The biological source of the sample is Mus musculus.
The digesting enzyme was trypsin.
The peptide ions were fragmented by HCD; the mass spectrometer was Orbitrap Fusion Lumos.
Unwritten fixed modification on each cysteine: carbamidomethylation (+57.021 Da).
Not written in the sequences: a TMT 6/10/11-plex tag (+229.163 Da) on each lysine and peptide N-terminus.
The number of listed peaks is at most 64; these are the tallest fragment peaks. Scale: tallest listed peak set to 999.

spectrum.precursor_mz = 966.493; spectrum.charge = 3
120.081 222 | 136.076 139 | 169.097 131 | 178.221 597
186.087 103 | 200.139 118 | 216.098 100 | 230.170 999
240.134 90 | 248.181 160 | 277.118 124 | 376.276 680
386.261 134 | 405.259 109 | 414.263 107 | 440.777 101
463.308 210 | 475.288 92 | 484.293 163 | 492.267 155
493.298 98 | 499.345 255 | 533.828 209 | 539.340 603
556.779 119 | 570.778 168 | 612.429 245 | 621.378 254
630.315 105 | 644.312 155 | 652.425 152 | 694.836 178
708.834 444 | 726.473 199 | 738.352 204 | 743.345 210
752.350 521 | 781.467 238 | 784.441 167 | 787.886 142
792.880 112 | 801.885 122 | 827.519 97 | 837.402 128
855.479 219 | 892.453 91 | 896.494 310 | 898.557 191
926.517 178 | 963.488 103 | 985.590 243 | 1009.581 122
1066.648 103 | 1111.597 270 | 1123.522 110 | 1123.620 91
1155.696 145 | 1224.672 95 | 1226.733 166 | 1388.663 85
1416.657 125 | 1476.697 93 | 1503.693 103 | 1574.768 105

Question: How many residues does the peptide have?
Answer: A total of 20 residues.

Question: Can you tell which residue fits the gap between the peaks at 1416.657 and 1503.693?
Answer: Here the gap is 87.036, a match for serine (S) with its residue mass of 87.032.

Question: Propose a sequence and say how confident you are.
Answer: FDRFNACFESVATNIDEIYK
P(correct): 0.99
Other possibilities: -

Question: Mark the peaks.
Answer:
- 376.276: y1
- 539.340: y2
- 652.425: y3
- 781.467: y4
- 896.494: y5
- 1009.581: y6
- 1123.620: y7
- 1224.672: y8
- 492.267: b2
- 570.778: b7²⁺
- 644.312: b8²⁺
- 1416.657: b9
- 708.834: b9²⁺
- 1503.693: b10
- 752.350: b10²⁺
- 801.885: b11²⁺
- 837.402: b12²⁺
- 1123.522: b17²⁺
- 892.453: b5-NH3
- 963.488: b6-NH3
- 743.345: b10-H2O²⁺
- 792.880: b11-H2O²⁺
- 1388.663: a9
- 186.087: NA internal
- 216.098: TN internal
- 277.118: FE internal
- 120.081: immonium F
- 136.076: immonium Y
- 230.170: whole tag